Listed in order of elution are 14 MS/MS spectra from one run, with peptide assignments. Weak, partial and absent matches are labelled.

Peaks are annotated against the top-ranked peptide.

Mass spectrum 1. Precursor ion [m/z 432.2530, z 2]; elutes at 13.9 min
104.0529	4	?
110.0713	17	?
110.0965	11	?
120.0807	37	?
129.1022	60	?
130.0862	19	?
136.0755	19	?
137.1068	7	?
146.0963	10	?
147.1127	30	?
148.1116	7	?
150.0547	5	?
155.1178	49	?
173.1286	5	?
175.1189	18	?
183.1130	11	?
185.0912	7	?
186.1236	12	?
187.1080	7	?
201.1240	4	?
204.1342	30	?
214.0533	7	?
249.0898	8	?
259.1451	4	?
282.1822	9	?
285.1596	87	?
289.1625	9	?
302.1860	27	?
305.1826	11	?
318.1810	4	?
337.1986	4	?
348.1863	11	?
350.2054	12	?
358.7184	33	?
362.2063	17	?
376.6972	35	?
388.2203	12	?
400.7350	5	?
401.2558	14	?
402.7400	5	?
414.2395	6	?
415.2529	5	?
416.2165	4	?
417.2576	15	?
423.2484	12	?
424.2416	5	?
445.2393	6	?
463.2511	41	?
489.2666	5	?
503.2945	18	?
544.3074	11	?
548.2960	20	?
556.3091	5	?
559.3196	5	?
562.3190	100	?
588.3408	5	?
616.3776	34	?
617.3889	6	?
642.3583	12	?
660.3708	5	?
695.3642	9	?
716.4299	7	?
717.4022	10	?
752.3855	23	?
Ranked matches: no reliable match

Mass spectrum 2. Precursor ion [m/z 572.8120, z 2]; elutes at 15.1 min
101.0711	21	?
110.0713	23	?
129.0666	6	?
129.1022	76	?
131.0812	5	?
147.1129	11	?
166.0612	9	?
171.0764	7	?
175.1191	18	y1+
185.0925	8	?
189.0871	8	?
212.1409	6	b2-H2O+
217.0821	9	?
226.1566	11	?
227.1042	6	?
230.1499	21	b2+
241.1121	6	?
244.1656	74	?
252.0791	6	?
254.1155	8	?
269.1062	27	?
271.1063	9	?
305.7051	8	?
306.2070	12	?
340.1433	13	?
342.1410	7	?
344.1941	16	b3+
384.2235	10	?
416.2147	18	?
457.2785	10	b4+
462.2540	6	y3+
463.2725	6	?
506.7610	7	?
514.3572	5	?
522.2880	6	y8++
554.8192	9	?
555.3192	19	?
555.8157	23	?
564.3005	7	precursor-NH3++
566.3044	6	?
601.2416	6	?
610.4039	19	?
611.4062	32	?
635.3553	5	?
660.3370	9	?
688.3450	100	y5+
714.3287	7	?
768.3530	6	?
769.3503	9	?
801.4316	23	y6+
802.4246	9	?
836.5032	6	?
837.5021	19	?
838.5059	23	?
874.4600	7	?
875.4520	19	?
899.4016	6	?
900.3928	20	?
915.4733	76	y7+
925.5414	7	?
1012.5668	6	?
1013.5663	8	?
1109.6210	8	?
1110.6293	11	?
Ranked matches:
#1 TKNLPELC[+71.0371]R (prob. 75%)

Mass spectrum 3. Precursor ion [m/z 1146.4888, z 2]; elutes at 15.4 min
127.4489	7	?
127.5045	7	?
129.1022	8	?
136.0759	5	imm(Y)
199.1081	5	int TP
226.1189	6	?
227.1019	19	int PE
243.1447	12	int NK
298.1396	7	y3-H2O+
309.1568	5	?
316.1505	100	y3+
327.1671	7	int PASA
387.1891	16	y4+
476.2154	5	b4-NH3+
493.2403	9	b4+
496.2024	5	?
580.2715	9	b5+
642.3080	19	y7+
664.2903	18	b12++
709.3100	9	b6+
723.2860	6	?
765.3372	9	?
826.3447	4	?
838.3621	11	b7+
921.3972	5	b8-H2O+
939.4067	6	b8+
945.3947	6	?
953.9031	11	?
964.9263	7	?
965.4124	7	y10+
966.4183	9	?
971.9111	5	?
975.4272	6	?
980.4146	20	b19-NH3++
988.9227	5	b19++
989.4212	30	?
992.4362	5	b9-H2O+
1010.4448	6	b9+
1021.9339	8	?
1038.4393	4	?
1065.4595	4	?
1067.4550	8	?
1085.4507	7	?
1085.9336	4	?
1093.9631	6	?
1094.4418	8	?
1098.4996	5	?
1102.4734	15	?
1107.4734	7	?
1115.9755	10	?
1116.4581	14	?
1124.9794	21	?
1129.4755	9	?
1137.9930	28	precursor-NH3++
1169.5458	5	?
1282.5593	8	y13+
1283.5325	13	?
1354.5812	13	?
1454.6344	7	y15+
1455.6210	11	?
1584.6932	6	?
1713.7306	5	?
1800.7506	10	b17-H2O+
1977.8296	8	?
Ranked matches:
#1 YSNKSEETASETAETPASAPEA plus a sodium ion in place of a proton (+21.982 Da), site not determined (prob. 40%)

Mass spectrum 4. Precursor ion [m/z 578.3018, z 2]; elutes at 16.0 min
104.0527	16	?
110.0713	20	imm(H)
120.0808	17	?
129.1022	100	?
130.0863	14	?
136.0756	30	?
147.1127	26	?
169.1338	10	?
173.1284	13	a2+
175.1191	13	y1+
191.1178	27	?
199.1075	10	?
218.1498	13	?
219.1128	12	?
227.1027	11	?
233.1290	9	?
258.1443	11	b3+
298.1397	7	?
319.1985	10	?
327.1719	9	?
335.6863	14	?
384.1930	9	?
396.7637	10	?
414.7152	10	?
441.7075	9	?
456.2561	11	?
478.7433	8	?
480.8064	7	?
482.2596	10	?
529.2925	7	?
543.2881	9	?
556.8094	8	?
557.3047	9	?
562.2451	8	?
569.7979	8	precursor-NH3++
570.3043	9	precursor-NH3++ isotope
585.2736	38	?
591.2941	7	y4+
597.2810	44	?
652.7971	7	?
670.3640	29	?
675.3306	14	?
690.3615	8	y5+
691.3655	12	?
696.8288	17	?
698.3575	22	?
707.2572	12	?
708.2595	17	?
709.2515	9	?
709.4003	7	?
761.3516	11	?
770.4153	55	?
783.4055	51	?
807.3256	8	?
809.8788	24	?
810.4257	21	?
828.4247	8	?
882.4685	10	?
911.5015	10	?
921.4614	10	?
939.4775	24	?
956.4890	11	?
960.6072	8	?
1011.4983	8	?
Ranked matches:
#1 SLGAHVEIC[+71.0371]R (prob. 40%)

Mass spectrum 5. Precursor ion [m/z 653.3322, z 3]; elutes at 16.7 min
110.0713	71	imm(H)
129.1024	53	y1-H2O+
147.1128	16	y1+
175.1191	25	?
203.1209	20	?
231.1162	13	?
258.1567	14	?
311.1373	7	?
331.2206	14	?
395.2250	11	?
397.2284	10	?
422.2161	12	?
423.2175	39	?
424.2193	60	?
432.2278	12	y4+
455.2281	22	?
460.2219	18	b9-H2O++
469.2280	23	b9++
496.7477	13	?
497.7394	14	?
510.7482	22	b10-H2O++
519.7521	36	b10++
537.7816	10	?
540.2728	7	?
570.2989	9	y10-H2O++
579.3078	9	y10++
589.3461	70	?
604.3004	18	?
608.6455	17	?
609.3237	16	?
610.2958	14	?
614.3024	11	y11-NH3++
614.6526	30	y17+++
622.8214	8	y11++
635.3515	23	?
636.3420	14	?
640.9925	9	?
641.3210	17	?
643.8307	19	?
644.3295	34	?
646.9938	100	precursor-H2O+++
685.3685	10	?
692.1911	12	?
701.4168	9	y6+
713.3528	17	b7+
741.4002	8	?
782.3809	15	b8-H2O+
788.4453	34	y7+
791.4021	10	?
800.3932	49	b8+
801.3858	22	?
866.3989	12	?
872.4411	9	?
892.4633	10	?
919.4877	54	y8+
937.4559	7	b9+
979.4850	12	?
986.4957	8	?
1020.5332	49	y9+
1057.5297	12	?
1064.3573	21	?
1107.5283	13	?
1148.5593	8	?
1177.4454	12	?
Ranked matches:
#1 DGDRVAVSHTMSLRPGMK with an M+1 precursor (prob. 90%)
Modifications: none; Stretches of unproven order: G2-V7, L13-R14, P15-M17

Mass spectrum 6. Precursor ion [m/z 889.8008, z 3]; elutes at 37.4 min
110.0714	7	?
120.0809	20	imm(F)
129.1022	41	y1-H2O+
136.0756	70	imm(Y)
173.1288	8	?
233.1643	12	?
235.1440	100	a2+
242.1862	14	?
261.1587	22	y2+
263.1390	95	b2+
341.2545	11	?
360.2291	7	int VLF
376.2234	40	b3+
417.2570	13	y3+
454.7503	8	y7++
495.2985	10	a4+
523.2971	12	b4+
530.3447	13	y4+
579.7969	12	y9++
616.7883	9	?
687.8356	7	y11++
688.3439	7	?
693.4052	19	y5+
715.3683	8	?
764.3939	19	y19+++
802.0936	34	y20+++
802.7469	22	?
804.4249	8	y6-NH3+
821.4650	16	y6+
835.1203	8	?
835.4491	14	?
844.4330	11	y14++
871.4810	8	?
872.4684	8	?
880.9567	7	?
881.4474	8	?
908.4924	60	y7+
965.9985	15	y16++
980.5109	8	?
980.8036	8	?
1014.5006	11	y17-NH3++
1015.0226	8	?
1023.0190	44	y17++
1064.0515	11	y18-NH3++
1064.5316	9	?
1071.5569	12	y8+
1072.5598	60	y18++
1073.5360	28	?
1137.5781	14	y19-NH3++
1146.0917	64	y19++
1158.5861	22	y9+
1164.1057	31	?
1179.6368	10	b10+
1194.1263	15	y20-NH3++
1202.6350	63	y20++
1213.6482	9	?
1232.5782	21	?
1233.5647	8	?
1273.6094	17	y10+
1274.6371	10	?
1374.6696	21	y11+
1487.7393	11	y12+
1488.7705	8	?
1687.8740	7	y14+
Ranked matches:
#1 YVLFVNDKSLLTDSYSQYLRNK with an M+1 precursor (prob. 99%)
Modifications: none; Stretches of unproven order: Y1-V2, D7-K8, S9-L10, N21-K22

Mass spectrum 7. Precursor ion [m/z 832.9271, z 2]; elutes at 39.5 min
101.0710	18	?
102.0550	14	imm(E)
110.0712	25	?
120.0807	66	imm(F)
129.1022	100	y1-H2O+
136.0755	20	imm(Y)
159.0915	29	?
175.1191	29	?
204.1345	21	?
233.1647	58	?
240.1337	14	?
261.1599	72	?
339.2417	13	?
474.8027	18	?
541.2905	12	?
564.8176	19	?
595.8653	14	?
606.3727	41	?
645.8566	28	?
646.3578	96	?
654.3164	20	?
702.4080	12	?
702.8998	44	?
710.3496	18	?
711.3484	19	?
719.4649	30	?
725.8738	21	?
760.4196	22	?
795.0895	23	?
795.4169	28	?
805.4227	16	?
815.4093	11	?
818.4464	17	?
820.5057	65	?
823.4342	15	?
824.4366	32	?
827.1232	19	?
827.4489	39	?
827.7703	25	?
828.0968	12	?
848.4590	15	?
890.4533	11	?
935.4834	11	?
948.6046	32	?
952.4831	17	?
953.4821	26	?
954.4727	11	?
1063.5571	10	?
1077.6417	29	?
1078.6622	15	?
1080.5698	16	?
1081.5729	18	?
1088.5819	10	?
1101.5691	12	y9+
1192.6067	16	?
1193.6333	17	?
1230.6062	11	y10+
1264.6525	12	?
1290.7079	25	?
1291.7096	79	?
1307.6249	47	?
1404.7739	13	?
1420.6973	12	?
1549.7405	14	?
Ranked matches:
#1 SSFIEAFGTYLC[+71.0371]KK (prob. 30%)

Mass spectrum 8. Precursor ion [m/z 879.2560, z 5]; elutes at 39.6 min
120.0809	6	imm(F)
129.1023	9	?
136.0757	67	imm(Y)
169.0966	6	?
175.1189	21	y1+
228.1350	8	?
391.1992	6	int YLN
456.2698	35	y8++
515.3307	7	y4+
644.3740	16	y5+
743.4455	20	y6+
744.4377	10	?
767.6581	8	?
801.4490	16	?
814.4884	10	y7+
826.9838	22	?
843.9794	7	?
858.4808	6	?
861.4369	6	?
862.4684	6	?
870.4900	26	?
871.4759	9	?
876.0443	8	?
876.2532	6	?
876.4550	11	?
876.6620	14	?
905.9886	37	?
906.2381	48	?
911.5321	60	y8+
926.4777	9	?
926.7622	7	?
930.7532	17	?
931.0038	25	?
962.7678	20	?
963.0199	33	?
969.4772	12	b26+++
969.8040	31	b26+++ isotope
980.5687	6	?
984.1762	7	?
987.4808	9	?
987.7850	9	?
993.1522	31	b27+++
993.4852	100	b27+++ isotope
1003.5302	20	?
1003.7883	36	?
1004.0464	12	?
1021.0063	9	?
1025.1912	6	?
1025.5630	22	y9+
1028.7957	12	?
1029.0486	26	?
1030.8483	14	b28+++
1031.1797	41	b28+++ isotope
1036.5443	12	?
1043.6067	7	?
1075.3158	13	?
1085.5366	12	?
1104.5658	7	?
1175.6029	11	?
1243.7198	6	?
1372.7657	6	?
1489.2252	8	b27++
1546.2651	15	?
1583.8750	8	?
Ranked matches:
#1 AISSRLGKETETNVSNYFTLHPDSEEALYLNPAVEVLQR with an M+1 precursor (prob. 35%)
#2 AISSRLGKETETN[+0.9840]VSNYFTLHPDSEEALYLNPAVEVLQR (prob. 30%)
#3 AISSRLGKETETNVSN[+0.9840]YFTLHPDSEEALYLNPAVEVLQR (prob. 25%)

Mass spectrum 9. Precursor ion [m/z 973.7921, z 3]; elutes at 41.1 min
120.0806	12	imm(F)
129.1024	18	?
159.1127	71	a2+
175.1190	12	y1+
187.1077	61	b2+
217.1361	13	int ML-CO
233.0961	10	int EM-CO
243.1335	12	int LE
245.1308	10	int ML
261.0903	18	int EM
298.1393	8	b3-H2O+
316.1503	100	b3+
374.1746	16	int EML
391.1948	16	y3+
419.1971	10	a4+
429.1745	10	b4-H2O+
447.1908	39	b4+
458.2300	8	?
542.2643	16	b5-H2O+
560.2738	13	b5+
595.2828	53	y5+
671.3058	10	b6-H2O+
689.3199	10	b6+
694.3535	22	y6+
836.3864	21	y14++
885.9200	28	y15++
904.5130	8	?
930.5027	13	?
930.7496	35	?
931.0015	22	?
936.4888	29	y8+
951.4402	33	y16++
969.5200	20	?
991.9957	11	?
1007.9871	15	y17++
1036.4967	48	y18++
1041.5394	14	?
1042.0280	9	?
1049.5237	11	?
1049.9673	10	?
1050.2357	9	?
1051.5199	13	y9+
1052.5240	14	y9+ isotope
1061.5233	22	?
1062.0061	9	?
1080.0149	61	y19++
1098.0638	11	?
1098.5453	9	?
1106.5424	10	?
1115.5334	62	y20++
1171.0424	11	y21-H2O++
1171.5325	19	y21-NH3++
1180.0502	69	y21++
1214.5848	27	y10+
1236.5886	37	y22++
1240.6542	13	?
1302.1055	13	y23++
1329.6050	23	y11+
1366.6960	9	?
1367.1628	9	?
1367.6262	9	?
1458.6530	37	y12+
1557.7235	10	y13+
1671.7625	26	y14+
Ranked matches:
#1 SVEMLEASGLMVNVEDYDNKVGFSER with an M+1 precursor (prob. 99%)
Modifications: none; Stretches of unproven order: S1-V2, N19-K20, G22-F23, S24-E25

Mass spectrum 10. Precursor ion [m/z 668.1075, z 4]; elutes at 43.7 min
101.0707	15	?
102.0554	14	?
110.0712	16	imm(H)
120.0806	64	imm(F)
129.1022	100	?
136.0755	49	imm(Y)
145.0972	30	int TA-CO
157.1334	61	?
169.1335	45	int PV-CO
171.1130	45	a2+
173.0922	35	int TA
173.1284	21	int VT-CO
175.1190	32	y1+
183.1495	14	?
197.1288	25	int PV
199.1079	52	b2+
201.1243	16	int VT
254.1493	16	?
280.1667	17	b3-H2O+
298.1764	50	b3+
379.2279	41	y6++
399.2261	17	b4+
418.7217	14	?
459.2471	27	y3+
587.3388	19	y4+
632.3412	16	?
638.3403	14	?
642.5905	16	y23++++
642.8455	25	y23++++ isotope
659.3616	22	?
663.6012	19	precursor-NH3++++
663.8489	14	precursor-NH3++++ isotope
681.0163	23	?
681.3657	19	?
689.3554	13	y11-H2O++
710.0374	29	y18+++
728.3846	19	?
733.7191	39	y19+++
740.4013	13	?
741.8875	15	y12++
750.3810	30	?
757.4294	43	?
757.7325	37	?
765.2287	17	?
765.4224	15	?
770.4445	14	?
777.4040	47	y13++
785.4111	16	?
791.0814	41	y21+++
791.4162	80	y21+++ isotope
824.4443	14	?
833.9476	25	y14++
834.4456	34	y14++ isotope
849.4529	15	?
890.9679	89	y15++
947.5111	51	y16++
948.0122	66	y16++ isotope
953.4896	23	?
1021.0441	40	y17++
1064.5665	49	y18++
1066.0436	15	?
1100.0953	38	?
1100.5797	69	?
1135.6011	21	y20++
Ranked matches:
#1 TPVTAASFLNLASRGFYDGLKFHR with an M+1 precursor (prob. 99%)
Modifications: none; Stretches of unproven order: S13-D18, G19-L20, F22-H23

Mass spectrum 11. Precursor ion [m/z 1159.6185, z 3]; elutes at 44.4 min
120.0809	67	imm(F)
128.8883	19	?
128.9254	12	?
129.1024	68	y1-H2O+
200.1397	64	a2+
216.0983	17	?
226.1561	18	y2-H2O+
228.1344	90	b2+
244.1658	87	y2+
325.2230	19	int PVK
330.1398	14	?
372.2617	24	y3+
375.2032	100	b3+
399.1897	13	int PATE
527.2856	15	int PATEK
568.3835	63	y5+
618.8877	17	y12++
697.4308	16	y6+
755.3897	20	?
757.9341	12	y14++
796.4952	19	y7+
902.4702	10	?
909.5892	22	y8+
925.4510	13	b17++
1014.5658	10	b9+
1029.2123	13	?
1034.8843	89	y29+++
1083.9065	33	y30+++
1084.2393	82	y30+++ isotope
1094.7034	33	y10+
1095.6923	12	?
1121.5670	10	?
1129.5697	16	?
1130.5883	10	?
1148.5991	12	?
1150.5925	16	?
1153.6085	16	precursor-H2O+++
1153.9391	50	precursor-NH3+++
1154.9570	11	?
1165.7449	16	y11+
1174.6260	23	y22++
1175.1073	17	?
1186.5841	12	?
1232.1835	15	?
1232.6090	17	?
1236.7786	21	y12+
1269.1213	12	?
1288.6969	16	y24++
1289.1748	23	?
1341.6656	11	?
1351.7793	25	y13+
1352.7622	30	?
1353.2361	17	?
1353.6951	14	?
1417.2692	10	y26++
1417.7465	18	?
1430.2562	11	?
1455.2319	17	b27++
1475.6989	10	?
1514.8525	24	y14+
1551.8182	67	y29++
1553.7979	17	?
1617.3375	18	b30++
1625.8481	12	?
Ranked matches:
#1 NLFPATEKLDGC[+71.0371]TVSMALYDAAGKLVEPVKPK (prob. 65%)

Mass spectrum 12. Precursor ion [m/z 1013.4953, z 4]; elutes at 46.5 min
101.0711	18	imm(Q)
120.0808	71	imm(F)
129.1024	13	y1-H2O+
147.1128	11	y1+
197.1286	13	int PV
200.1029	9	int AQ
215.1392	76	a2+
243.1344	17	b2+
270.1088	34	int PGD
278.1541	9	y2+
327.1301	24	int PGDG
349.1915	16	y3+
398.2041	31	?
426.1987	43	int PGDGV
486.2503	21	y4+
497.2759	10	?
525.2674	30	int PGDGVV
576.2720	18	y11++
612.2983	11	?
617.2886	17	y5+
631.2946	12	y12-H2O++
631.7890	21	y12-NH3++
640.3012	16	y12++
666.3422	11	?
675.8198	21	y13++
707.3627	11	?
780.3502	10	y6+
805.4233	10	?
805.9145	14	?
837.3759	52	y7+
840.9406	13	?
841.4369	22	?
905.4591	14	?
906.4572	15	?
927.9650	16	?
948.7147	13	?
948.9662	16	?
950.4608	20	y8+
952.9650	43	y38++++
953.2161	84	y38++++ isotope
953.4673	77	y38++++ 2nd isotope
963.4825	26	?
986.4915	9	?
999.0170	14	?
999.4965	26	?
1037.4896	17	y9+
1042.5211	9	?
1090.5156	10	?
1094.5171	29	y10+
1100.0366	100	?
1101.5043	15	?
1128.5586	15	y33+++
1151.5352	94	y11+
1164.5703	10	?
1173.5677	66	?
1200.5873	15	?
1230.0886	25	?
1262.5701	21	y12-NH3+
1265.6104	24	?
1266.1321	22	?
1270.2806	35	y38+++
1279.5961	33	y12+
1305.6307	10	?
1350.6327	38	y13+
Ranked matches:
#1 EIPGDGVVSGFGLVDGRPVAC[+71.0371]AASDFLAQGGSLGYMHAMK (prob. 25%)

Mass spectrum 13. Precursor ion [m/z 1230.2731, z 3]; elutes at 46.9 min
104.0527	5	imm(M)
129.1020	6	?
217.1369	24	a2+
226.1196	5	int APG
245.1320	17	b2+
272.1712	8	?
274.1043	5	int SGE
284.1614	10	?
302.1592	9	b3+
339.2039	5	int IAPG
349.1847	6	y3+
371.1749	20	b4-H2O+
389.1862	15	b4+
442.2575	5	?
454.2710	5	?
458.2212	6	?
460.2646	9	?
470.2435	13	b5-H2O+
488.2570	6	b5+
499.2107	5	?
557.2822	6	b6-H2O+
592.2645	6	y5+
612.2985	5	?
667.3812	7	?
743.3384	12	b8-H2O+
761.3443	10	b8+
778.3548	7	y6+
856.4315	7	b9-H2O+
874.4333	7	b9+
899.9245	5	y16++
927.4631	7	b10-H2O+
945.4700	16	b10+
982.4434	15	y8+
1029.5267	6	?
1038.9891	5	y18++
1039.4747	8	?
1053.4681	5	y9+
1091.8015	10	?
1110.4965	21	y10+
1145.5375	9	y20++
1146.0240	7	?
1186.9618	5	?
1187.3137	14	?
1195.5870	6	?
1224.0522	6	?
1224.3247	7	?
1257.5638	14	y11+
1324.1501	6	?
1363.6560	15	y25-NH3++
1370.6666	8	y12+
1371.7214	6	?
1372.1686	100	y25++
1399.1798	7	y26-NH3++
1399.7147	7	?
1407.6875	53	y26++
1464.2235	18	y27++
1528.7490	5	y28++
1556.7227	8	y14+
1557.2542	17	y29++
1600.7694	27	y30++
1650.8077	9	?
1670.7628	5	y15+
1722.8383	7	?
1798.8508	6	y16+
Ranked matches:
#1 MLGSVSGEIAPGSLVNVYDKNGELFGAGFWNESSR with an M+1 precursor (prob. 99%)
Modifications: none; Stretches of unproven order: M1-L2, P11-V15, N16-V17, Y18-D19, G22-E23, G28-F29, N31-E32, S33-R35

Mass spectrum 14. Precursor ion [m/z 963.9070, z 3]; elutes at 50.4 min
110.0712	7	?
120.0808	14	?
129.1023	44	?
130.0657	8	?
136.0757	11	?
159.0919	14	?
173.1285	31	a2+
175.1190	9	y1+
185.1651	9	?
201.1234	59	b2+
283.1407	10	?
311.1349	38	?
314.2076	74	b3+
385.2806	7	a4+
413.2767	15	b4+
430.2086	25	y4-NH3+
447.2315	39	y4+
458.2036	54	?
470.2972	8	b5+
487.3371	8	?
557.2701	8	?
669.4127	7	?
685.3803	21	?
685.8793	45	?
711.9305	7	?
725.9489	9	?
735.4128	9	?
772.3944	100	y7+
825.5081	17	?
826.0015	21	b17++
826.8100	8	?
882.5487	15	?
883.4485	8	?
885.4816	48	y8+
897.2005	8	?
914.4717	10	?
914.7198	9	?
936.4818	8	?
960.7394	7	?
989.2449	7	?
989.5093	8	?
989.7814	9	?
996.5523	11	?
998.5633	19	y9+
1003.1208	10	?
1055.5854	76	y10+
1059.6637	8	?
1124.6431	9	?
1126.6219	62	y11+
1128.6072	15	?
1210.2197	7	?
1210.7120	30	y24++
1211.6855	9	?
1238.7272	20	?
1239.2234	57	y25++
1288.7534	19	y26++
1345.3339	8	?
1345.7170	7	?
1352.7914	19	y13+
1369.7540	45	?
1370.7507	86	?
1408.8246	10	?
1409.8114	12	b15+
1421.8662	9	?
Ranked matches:
#1 TVLVGPN[+0.9840]GAGKSTLLKILAGIIPIDSGQR (prob. 85%)
Modifications: deamidation on N7; Stretches of unproven order: T1-V2, P6-L15, P23-D25, S26-Q28

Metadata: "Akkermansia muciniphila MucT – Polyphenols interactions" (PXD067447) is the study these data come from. The biological material was derived from Akkermansia muciniphila ATCC BAA-835. Digest: trypsin. MS/MS on Orbitrap Exploris 480, fragmentation by HCD.